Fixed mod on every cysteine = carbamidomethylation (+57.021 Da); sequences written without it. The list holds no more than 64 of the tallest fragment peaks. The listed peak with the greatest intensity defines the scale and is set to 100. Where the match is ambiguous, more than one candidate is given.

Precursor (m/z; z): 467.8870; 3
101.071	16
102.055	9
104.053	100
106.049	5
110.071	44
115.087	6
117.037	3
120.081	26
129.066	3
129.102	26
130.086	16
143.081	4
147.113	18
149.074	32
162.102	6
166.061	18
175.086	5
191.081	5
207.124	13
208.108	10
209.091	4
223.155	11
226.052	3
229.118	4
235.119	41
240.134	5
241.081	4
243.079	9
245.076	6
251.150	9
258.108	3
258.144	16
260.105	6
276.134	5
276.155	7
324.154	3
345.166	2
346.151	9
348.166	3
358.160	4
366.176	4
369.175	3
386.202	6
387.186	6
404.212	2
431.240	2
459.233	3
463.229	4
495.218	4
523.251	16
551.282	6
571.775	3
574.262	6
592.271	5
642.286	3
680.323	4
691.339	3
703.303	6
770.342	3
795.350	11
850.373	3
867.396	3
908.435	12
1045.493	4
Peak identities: 147.113: y1 +K | 276.155: y2 +E | 404.212: y3 +Q | 551.282: y4 +F | 680.323: y5 +E | 795.350: y6 +D | 908.435: y7 +L | 1045.493: y8 +H | 523.251: y8^2 | 571.775: y9^2 +P | 260.105: b2 +MQ | 129.102: y1-18 | 130.086: y1-17 | 258.144: y2-18 | 386.202: y3-18 | 387.186: y3-17 | 243.079: b2-17 | 207.124: internal PH-28 | 223.155: internal HL-28 | 229.118: internal LD | 235.119: internal PH | 245.076: internal DE | 251.150: internal HL | 258.108: internal QE | 276.134: internal FQ | 358.160: internal LDE | 366.176: internal HLD | 463.229: internal PHLD | 495.218: internal HLDE | 592.271: internal PHLDE | 101.071: imm. Q | 102.055: imm. E | 104.053: imm. M | 110.071: imm. H | 120.081: imm. F
Match: MQPHLDEFQEK
Est. probability: 99%
Formula: C61H92N16O20S
Theoretical neutral mass: 1400.6395 Da
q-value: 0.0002
Protein match: Apolipoprotein A-I (Apoa1, P04639)
Location: 120-130
Protein's organism: Rattus norvegicus
Neutral mass: 1400.639 Da
Residues the ladder does not order: M1-Q2

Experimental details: The sample derives from Rattus norvegicus. The sample: method: nanoLC-MS/MS, data-dependent acquisition, label-free. Digestion was done with trypsin.